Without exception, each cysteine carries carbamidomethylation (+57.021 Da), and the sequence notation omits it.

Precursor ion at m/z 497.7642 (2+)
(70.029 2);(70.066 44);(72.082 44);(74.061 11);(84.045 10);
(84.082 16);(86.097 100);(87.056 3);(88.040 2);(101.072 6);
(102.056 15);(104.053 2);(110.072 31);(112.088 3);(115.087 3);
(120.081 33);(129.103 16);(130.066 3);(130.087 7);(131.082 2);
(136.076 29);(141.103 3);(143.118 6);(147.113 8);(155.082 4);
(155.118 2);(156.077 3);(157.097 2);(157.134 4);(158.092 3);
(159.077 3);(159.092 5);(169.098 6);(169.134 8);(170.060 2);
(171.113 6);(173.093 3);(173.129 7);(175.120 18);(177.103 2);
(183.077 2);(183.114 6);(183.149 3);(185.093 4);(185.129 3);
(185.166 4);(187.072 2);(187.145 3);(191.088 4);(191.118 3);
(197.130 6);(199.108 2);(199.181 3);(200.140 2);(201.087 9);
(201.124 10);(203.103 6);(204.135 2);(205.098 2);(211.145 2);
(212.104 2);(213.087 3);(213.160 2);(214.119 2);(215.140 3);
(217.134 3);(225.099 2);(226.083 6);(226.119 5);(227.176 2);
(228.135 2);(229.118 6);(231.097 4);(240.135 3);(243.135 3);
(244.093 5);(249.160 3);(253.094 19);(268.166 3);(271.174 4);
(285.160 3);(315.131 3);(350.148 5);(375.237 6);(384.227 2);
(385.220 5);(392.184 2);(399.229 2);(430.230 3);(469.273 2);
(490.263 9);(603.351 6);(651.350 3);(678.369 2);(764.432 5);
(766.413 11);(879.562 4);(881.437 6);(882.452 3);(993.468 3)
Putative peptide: LDYLDSLR (99%)
PTMs: none
Calculated monoisotopic mass: 993.5131 Da
Error: +0.7 ppm
Backbone bonds with an ion: 6 of 7
Protein match: DUF262 domain-containing protein (SRIMR7_12685, A0ABY3YZ59)
Residues: 200-207
Taxon: Streptomyces rimosus
Observed mass: 993.514 Da
Order not shown by the fragments: S6-L7
Fragment assignments: 175.120 = y1, 375.237 = y3, 490.263 = y4, 603.351 = y5, 766.413 = y6, 881.437 = y7, 229.118 = b2, 392.184 = b3, 158.092 = y1-NH3, 271.174 = y2-NH3, 201.124 = a2, 86.097 = immonium L/I, 88.040 = immonium D, 112.088 = immonium R-NH3, 136.076 = immonium Y

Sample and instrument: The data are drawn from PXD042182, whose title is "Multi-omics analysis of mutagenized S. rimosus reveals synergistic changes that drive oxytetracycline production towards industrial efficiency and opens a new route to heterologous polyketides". Sample from Streptomyces rimosus subsp. rimosus. Recorded for this sample: material: cells. Enzyme: trypsin. Instrument used: Q Exactive HF. The peak lists were processed by MaxQuant, which moves fragments of known charge to their 1+ m/z.